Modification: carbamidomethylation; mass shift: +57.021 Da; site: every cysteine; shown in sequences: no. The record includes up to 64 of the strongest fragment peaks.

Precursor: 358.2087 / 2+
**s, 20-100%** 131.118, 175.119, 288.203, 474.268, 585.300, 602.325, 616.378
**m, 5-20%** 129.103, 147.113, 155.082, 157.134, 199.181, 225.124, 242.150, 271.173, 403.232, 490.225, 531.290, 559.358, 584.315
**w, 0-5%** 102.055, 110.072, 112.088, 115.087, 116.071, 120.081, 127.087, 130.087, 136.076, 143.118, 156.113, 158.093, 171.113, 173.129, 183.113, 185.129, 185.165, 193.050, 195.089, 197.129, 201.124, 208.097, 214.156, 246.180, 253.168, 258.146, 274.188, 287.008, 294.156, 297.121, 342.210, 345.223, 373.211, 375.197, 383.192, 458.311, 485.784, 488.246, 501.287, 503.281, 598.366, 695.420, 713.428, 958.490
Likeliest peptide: IAGALDR
Match probability: 90%
Alternatives: IAGADLR (10%)
The order of two neighbouring residues is in doubt.
Formula: C30H54N10O10
Matched intensity: 34%
Bonds covered: 5 of 6
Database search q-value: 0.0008
Source protein: Geranylgeranyl transferase type-2 subunit beta (Tb04.5E12.1040, Q57ZZ7)
Protein positions: 193-199
Neutral mass: 714.403 Da
Ions assigned under the best match: y1 (175.119) | y3 (403.232) | y4 (474.268) | y5 (531.290) | y6 (602.325) | b2 (185.129) | b3 (242.150) | y1-NH3 (158.093) | y6-H2O (584.315) | y6-NH3 (585.300) | a2 (157.134) | a3 (214.156) | imm R-NH3 (112.088)

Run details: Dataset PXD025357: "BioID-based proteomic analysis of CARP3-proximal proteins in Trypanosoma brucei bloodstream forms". Sample species: Trypanosoma brucei. The sample: material: cells; time: bloodstream form. Cleavage enzyme: trypsin. The data come from Q Exactive. Multiply charged fragments may be listed at their singly charged m/z, since the data were charge-deconvoluted.